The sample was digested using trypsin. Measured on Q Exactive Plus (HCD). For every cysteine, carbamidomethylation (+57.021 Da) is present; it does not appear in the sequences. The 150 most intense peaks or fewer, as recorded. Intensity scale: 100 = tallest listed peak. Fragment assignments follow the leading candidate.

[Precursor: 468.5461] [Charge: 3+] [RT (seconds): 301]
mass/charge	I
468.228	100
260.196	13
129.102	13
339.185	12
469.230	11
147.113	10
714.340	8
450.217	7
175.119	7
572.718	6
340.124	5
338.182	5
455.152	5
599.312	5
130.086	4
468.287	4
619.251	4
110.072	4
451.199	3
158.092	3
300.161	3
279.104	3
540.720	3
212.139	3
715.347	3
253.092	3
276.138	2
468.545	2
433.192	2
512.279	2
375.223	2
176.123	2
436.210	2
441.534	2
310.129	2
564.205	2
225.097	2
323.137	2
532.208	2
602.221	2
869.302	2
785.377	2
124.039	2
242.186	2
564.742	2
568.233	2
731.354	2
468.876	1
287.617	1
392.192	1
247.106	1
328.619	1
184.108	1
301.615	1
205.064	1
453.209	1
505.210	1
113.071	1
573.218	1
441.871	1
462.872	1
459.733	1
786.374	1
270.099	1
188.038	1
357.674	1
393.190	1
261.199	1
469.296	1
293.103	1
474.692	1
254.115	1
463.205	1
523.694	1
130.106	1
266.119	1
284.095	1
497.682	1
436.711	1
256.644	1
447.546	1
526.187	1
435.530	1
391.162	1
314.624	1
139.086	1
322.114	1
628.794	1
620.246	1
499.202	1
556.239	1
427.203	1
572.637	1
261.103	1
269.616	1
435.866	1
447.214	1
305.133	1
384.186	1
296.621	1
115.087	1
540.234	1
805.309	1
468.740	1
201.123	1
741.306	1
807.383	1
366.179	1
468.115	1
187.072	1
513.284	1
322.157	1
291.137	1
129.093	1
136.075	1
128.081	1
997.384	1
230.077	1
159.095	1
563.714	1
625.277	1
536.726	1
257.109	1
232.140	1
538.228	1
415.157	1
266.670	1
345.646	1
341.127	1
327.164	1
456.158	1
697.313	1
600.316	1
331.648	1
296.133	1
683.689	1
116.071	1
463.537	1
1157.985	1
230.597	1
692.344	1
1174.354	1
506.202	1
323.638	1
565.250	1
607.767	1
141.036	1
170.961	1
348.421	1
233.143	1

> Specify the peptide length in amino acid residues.
12 amino acid residues.

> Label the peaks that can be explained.
147.113: y1 +K
260.196: y2 +I
375.223: y3 +D
512.279: y4 +H
256.644: y4++
599.312: y5 +S
300.161: y5++
714.340: y6 +D
357.674: y6++
785.377: y7 +A
393.190: y7++
450.217: y8++ +N
564.742: y10++ +DN
628.794: y11++ +K
276.138: b2 +M[Oxidation]K
391.162: b3 +D
505.210: b4 +N
619.251: b5 +N
310.129: b5++
345.646: b6++ +A
805.309: b7 +D
572.718: b10++ +SHD
129.102: y1-H2O
130.086: y1-NH3
242.186: y2-H2O
697.313: y6-NH3
384.186: y7-H2O++
556.239: y10-NH3++
212.139: b2-CH4SO
327.164: b3-CH4SO
602.221: b5-NH3
301.615: b5-NH3++
506.202: b9-H2O++
563.714: b10-H2O++
564.205: b10-NH3++
620.246: b11-H2O++
447.214: prec-CH4SO+++
462.872: prec-NH3+++
468.545: prec+++
187.072: internal AD
225.097: internal SH
230.077: internal DN
253.092: internal HD
322.114: internal DSH-H2O
340.124: internal DSH
366.179: internal HDI
415.157: internal DNNA
453.209: internal SHDI
455.152: internal DSHD
110.072: H immonium
130.106: y1-H2O isotope
261.199: y2 isotope
341.127: internal DSH isotope
447.546: prec-CH4SO+++ isotope
456.158: internal DSHD isotope
463.205: prec-NH3+++ isotope
463.537: prec-NH3+++ 2nd isotope
468.876: prec+++ isotope
513.284: y4 isotope
573.218: b10++ isotope
600.316: y5 isotope
715.347: y6 isotope
786.374: y7 isotope

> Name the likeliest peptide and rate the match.
M[Oxidation]KDNNADSHDIK (0.99)

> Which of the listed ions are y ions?
y1, y2, y3, y4, y5, y6, y7, y8, y10 and y11.

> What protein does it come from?
Tubulin-specific chaperone A (AXG93_2982s1120, A0A176VYZ6), residues 40 to 51.

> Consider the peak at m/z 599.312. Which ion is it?
It is y5 at m/z 599.312: the last 5 residues (SHDIK), charge 1+.

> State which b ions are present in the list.
b2, b3, b4, b5, b6, b7 and b10.